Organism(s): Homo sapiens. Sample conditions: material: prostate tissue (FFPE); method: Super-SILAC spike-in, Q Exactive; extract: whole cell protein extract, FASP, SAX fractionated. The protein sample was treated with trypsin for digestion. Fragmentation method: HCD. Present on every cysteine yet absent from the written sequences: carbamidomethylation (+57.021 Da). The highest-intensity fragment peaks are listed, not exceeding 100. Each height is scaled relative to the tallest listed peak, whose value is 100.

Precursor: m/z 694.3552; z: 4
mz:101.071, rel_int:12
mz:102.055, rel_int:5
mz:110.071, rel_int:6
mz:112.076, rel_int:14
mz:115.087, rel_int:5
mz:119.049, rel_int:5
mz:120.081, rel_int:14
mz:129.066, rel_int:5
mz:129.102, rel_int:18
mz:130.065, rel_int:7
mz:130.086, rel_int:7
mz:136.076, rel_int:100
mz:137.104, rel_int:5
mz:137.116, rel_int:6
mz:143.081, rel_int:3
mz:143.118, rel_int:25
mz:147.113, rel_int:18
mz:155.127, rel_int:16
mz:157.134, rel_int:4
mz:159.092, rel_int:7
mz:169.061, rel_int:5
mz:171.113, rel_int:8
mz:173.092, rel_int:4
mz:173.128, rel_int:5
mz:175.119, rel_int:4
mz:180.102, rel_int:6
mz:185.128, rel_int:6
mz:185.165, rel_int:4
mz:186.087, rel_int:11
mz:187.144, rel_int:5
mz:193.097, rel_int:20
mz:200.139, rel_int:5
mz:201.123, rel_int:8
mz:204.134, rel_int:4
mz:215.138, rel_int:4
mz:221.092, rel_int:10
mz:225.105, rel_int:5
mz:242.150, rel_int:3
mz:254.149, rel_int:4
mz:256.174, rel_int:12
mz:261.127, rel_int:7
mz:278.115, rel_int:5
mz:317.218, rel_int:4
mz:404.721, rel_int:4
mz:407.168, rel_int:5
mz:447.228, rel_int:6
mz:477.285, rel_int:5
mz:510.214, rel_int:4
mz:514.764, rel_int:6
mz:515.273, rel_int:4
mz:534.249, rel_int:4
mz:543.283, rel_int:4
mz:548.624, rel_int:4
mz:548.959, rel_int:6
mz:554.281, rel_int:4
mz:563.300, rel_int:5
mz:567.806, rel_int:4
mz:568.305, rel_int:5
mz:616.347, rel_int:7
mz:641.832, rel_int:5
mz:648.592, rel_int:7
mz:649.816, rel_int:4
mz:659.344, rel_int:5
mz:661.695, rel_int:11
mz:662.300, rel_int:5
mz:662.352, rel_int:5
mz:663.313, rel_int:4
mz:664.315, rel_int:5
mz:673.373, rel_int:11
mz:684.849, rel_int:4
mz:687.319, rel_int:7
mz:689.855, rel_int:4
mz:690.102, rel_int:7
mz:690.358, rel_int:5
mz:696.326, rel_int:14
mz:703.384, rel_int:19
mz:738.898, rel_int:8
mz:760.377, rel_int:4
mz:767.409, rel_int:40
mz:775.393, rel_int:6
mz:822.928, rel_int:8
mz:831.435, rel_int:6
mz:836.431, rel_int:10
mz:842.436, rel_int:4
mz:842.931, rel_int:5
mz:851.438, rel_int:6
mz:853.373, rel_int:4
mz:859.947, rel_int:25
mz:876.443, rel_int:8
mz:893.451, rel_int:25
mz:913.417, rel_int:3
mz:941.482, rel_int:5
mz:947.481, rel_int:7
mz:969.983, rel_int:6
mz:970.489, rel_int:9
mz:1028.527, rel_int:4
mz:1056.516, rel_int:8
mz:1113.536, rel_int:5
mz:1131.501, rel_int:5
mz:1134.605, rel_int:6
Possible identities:
* (ac)-KYGPKGYGYGQGAGTLSTDKGESLGIK (confidence 90%)
* K(ac)YGPKGYGYGQGAGTLSTDKGESLGIK (confidence 5%)
Calculated mass: 2773.3923 Da; Precursor mass error: -0.2 ppm; Source protein: Cysteine and glycine-rich protein 1 (CSRP1, P21291); Neutral mass: 2773.392 Da; Residues whose order the peaks leave open: Y2-K5, G14-L16, S17-L24, G25-I26
What each peak is (top candidate): {"147.11": "y1", "317.22": "y3", "1134.61": "y11", "567.81": "y11(2+)", "703.38": "y14(2+)", "738.90": "y15(2+)", "767.41": "y16(2+)", "831.44": "y17(2+)", "859.95": "y18(2+)", "941.48": "y19(2+)", "969.98": "y20(2+)", "171.11": "b1", "616.35": "b5", "673.37": "b6", "836.43": "b7", "893.45": "b8", "447.23": "b8(2+)", "1056.52": "b9", "1113.54": "b10", "649.82": "b12(2+)", "129.10": "y1-18", "130.09": "y1-17", "822.93": "y17-17(2+)", "851.44": "y18-17(2+)", "143.12": "a1", "1028.53": "a9", "689.86": "precursor-18(4+)", "690.10": "precursor-17(4+)", "129.07": "int(GA)", "173.13": "int(LS-28)", "186.09": "int(GQ)", "187.14": "int(TL-28)", "193.10": "int(YG-28)", "201.12": "int(LS)", "215.14": "int(TL)", "221.09": "int(YG)", "278.12": "int(GYG)", "101.07": "Imm-Q", "102.06": "Imm-E", "136.08": "Imm-Y", "568.31": "y11(2+) M+1", "690.36": "precursor-17(4+) M+1", "970.49": "y20(2+) M+1"}